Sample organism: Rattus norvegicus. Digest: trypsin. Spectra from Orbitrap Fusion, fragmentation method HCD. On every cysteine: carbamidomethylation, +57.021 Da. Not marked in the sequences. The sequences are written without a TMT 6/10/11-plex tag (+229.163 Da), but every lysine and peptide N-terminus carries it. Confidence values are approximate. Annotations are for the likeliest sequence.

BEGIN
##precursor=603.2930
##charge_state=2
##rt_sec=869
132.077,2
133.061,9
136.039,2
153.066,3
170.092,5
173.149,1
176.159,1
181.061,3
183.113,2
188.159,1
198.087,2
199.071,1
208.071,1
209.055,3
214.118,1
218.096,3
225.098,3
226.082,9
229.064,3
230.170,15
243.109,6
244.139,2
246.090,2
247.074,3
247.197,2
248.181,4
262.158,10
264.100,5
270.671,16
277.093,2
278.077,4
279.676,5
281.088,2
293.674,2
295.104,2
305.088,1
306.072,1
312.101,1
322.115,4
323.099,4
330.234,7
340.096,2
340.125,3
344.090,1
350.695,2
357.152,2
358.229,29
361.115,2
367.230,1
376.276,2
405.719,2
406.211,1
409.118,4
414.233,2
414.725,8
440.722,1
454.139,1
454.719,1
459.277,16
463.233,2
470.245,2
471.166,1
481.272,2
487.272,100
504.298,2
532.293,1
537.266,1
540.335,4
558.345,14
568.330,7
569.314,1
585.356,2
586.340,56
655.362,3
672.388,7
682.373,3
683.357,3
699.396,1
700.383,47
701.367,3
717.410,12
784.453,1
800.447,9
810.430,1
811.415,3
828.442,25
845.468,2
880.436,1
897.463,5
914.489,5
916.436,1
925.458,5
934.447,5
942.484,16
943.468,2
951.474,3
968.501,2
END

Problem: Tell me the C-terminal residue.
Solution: Asparagine (N).

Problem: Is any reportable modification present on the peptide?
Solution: No, there is none to report.

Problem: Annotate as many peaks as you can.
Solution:
133.061 y1 +N
264.100 y2 +M
358.229 b1 +Q
487.272 b2 +E
586.340 b3 +V
700.383 b4 +N
828.442 b5 +Q
942.484 b6 +N
246.090 y2-H2O
247.074 y2-NH3
361.115 y3-NH3
470.245 b2-NH3
568.330 b3-H2O
569.314 b3-NH3
682.373 b4-H2O
683.357 b4-NH3
810.430 b5-H2O
811.415 b5-NH3
925.458 b6-NH3
330.234 a1
459.277 a2
558.345 a3
672.388 a4
800.447 a5
914.489 a6
214.118 int(VN)
243.109 int(NQ)
357.152 int(NQN)
230.170 cleaved tag

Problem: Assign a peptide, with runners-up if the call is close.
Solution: QEVNQNMN
Reliability: high

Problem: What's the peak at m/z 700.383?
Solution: m/z 700.383 corresponds to b4, i.e. the first 4 residues (QEVN), charge 1+.

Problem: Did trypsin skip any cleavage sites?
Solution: No missed sites.